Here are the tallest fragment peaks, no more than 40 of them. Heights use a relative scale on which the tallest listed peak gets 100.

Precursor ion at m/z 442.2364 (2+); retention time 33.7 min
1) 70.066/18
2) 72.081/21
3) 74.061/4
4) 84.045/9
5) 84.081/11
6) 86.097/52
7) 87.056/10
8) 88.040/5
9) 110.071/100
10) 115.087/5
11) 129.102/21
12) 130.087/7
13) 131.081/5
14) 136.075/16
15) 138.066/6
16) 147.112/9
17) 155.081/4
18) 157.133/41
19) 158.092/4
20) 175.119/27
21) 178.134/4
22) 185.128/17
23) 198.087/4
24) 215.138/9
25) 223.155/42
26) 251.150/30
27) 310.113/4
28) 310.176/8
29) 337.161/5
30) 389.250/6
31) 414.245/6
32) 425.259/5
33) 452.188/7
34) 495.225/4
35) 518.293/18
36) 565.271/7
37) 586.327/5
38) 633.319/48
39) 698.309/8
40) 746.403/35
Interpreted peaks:
y1: 175.119
y3: 389.250
y4: 518.293
y5: 633.319
y6: 746.403
b2: 251.150
b4: 495.225
y1-NH3: 158.092
a2: 223.155
int. LT: 215.138
imm. T: 74.061
imm. E-H2O: 84.045
imm. L/I: 86.097
imm. D: 88.040
imm. H: 110.071
Ranking: {"HLDELTR": 0.99}
Molecular formula: C37H62N12O13 | Calculated monoisotopic mass: 882.4559 Da | Precursor error: +2.6 ppm | Precursor neutral mass: 882.458 Da

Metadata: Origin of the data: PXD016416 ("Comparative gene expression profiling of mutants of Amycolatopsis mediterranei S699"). The sample originates from Amycolatopsis mediterranei S699. Sample details: material: cells. Digestion protease: trypsin. What were the spectra measured on? Q Exactive.